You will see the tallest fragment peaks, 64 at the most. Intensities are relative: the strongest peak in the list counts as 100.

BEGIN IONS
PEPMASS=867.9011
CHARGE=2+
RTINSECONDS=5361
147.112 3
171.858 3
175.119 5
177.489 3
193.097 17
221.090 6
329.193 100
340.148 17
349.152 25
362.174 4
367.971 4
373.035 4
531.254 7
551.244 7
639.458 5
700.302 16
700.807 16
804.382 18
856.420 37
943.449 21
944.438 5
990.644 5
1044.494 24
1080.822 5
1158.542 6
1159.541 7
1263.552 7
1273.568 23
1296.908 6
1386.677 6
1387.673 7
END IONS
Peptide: GYQLDNTSPLDSDPGR
P(correct): 99%
Modifications: none
Chemical formula: C72H111N21O29
Theoretical neutral mass: 1733.7857 Da
Matched intensity: 66%
Backbone bonds with an ion: 10 of 15
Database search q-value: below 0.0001
Protein match: Uncharacterized protein (Bd3877, Q6MGP7)
Protein positions: 516-531
Observed mass: 1733.788 Da
Order not fixed by the main ion series: G1-Y2, P9-D11, S12-D13, P14-G15
Labelled peaks: y1 175.119, y3 329.193, y5 531.254, y8 856.420, y9 943.449, y10 1044.494, y11 1158.542, y12 1273.568, b2 221.090, b3 349.152, a2 193.097, y11 isotope 1159.541

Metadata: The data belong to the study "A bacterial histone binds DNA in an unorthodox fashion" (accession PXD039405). The sample: organism: Bdellovibrio bacteriovorus; material: cells; extract: whole cell extract; method: Q Exactive, HCD, 120 min gradient. The enzyme used for digestion was trypsin. Spectra were acquired by HCD fragmentation.